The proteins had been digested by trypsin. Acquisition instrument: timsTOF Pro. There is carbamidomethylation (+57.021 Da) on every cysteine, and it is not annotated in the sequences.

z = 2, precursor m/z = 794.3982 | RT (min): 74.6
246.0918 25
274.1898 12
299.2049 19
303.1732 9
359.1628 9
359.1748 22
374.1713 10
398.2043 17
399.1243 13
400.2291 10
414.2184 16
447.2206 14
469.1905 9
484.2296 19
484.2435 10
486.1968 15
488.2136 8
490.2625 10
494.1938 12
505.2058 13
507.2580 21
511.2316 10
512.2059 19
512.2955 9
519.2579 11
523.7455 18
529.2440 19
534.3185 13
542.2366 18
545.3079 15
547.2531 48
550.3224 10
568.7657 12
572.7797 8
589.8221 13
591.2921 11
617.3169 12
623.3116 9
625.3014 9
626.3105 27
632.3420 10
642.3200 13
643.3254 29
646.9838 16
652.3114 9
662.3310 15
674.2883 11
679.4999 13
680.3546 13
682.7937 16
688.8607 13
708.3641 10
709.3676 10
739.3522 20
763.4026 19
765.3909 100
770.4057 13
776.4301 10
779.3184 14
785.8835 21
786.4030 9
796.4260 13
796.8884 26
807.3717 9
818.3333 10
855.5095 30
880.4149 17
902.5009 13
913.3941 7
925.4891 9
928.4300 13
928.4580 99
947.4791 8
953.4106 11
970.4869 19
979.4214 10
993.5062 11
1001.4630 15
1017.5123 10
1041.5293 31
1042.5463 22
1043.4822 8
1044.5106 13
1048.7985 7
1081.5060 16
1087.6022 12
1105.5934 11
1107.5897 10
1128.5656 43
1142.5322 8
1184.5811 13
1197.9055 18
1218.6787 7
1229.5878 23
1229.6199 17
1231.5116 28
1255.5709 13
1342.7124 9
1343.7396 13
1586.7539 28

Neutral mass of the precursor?
The value is 1586.782 Da, the product of (m/z − 1.00728) and 2.

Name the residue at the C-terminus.
R (arginine).

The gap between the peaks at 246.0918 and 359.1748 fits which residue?
The spacing of 113.0830 matches leucine or isoleucine (L/I), whose residue mass is 113.0841.

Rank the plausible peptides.
MNLTSIYGYIEQR
Conf.: 99%

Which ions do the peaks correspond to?
765.3909: y6, 928.4580: y7, 547.2531: b5, 1128.5656: y9, 1041.5293: y8, 246.0918: b2, 359.1748: b3, 785.8835: precursor-NH3++, 529.2440: b5-H2O, 1229.6199: y10, 880.4149: b8, 545.3079: y4, 642.3200: b6-H2O, 519.2579: a5, 708.3641: y5, 1342.7124: y11, 303.1732: y2, 1043.4822: b9

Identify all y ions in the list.
y2, y4, y5, y6, y7, y8, y9, y10 and y11.

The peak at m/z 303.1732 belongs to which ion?
The peak at m/z 303.1732 is assigned to y2, which represents the last 2 residues (QR), charge 1+.